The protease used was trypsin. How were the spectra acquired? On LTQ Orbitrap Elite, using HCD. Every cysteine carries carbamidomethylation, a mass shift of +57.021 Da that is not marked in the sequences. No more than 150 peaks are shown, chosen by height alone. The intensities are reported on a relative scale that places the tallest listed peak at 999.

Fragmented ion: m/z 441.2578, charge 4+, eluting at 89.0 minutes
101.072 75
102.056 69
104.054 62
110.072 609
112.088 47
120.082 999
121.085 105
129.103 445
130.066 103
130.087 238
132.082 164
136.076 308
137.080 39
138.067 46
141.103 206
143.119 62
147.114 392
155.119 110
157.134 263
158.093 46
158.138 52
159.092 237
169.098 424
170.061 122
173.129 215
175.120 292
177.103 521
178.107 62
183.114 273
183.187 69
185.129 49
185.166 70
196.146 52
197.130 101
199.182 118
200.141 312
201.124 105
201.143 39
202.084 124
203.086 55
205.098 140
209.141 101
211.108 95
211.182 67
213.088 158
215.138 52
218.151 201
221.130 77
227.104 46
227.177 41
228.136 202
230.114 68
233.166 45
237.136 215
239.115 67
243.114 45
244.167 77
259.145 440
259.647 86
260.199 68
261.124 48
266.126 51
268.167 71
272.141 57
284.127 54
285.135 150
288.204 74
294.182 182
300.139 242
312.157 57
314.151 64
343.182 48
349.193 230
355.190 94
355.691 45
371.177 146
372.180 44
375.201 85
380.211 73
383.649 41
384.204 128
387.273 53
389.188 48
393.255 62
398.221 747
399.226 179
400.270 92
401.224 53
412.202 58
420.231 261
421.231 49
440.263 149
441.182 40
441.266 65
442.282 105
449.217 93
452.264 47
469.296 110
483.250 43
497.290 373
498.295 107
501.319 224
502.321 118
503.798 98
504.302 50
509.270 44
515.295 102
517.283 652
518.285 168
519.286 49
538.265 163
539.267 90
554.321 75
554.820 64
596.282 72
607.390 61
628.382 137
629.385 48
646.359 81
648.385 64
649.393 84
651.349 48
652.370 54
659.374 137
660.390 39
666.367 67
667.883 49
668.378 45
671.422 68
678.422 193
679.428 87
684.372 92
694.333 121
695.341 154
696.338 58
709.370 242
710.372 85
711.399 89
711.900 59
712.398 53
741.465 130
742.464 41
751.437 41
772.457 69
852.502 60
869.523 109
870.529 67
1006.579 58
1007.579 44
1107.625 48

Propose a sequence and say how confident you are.
LNLSNITHQIIDRPK
P(correct): 0.99

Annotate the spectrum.
m/z 101.07: imm Q
m/z 110.07: imm H
m/z 112.09: imm R-NH3
m/z 129.10: y1-H2O
m/z 130.09: y1-NH3
m/z 147.11: y1
m/z 200.14: a2
m/z 201.14: a2 iso1
m/z 211.11: b2-NH3
m/z 228.14: b2
m/z 244.17: y2
m/z 400.27: y3
m/z 497.29: y4-H2O
m/z 498.30: y4-H2O iso1
m/z 503.80: y8 2+
m/z 504.30: y8 2+ iso1
m/z 515.30: y4
m/z 554.32: y9 2+
m/z 554.82: y9 2+ iso1
m/z 628.38: y5
m/z 629.39: y5 iso1
m/z 659.37: y11-NH3 2+
m/z 667.88: y11 2+
m/z 668.38: y11 2+ iso1
m/z 711.40: y12 2+
m/z 711.90: y12 2+ iso1
m/z 712.40: y12 2+ iso2
m/z 741.47: y6
m/z 742.46: y6 iso1
m/z 852.50: y7-NH3
m/z 869.52: y7
m/z 870.53: y7 iso1
m/z 1006.58: y8
m/z 1007.58: y8 iso1
m/z 1107.63: y9
Probably co-isolated: LFHVPDVPAMAK/3 at m/z 442.24, with y2 218.15, y3 349.19, b3 398.22, y4 420.23, y5 517.28, b6 709.37